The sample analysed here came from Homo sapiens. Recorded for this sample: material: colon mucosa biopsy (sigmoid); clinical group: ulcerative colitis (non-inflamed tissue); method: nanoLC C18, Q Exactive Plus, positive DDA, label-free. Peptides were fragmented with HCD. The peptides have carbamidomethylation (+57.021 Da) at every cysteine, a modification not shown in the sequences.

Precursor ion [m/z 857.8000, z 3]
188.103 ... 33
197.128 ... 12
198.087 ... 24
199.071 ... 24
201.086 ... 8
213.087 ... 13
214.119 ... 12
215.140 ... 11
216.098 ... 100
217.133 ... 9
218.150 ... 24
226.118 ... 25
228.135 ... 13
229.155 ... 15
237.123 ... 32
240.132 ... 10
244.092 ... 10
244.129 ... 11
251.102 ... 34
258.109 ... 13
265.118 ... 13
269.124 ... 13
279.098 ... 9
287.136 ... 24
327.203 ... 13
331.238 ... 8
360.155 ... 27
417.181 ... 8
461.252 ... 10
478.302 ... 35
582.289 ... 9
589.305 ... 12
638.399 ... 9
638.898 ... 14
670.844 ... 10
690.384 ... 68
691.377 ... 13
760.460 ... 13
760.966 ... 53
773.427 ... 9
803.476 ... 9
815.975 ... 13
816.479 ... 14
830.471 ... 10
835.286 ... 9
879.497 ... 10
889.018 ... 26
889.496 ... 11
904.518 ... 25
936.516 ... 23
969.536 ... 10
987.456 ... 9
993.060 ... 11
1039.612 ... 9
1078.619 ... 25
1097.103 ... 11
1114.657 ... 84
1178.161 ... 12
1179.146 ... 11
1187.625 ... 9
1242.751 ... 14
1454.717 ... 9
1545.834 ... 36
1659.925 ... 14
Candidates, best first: {"NTAEGLLNVIGMDKPLTLPDFLAK isolated at M+1": 0.90}
Modified residues: none
Calculated monoisotopic mass: 2569.3826 Da
Explained intensity: 60%
Protein match: Adenosine deaminase (ADA, P00813)
Location: 41-64
Peak annotations:
188.103 ... 33 a(2)
197.128 ... 12 internal LT-H2O
198.087 ... 24 b(2)-H2O
199.071 ... 24 b(2)-NH3
201.086 ... 8 internal AE
213.087 ... 13 internal PD
214.119 ... 12 internal NV
215.140 ... 11 internal LT
216.098 ... 100 b(2)
217.133 ... 9 none
218.150 ... 24 y(2)
226.118 ... 25 none
228.135 ... 13 internal LN
229.155 ... 15 none
237.123 ... 32 none
240.132 ... 10 none
244.092 ... 10 none
244.129 ... 11 internal DK
251.102 ... 34 none
258.109 ... 13 internal AEG
265.118 ... 13 none
269.124 ... 13 b(3)-H2O
279.098 ... 9 none
287.136 ... 24 b(3)
327.203 ... 13 internal LNV
331.238 ... 8 y(3)
360.155 ... 27 internal PDF
417.181 ... 8 internal IGMD
461.252 ... 10 none
478.302 ... 35 y(4)
582.289 ... 9 none
589.305 ... 12 none
638.399 ... 9 none
638.898 ... 14 none
670.844 ... 10 none
690.384 ... 68 y(6)
691.377 ... 13 none
760.460 ... 13 none
760.966 ... 53 none
773.427 ... 9 y(14)++
803.476 ... 9 y(7)
815.975 ... 13 none
816.479 ... 14 none
830.471 ... 10 none
835.286 ... 9 none
879.497 ... 10 y(16)++
889.018 ... 26 none
889.496 ... 11 none
904.518 ... 25 y(8)
936.516 ... 23 y(17)++
969.536 ... 10 none
987.456 ... 9 none
993.060 ... 11 y(18)++
1039.612 ... 9 none
1078.619 ... 25 none
1097.103 ... 11 none
1114.657 ... 84 y(10)
1178.161 ... 12 y(22)++
1179.146 ... 11 none
1187.625 ... 9 none
1242.751 ... 14 y(11)
1454.717 ... 9 none
1545.834 ... 36 y(14)
1659.925 ... 14 none